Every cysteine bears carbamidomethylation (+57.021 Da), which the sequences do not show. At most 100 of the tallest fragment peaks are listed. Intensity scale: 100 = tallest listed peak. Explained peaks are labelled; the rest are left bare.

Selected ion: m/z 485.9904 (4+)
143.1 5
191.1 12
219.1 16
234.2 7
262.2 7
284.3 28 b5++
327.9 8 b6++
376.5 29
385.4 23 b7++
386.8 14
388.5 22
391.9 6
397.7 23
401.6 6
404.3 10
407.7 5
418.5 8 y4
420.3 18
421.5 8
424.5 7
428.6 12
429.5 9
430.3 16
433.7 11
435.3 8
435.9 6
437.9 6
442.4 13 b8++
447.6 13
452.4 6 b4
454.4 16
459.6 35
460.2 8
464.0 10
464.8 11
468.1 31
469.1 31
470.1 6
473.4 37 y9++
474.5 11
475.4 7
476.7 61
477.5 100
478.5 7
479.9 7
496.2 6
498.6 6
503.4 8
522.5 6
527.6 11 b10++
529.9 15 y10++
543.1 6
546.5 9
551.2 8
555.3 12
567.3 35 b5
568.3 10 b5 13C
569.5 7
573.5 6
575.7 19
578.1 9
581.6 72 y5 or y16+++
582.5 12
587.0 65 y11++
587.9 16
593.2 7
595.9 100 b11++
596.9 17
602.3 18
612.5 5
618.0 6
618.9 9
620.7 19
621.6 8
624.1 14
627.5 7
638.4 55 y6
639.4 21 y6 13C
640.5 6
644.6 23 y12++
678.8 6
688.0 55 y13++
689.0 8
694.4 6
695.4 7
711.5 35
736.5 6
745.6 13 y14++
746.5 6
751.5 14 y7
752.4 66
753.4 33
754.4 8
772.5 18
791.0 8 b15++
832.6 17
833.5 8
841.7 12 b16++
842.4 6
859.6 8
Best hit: AKDHDSDNLGHIGYGTLK 0.99
Error: -3.2 ppm
Matched intensity: 37%
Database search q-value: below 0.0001
Protein match: DnaJ-like protein subfamily C member 30 (CGI_10000691, K1QH24)
Residues: 151-168
Species: Magallana gigas
Precursor neutral mass: 1939.932 Da
Order not fixed by the main ion series: A1-H4, G13-Y14, L17-K18

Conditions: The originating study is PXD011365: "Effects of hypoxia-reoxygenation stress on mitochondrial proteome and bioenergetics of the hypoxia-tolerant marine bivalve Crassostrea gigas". The sample was prepared from Magallana gigas. The sample: material: gill mitochondria; extract: phosphoprotein-enriched mitochondrial proteins. The proteins had been digested by trypsin. Expect fragment mass errors of up to 0.5 m/z.